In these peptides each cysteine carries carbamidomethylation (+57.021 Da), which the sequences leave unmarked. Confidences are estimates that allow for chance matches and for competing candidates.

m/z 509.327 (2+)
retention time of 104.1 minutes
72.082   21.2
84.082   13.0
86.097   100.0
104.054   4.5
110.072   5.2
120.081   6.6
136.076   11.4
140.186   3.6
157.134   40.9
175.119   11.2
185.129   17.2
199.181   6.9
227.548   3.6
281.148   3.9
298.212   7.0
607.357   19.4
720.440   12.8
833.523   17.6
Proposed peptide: AILITLFAR
Estimated probability: 0.99
Runners-up: none
Molecular formula: C49H84N12O11; Theoretical neutral mass: 1016.6383 Da; Matched intensity: 76%; Protein: Transcriptional regulator, XRE family (Pden_0477, A1AZ95); Protein positions: 117-125; Species: Paracoccus denitrificans; Neutral mass: 1016.639 Da; Residues whose order the peaks leave open: A1-I2, T5-A8
Peak identities: immonium L/I at 86.097, immonium F at 120.081, a2 at 157.134, y1 at 175.119, b2 at 185.129, b3 at 298.212, y5 at 607.357, y6 at 720.440, y7 at 833.523

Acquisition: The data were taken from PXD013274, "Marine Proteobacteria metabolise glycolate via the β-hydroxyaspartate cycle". Biological source: Paracoccus denitrificans PD1222. Recorded for this sample: strain: PD1222; material: cells; time: mid-exponential phase; extract: SDS lysate, tryptic peptides (SP3). Cleaved with trypsin. Data were collected on Q Exactive.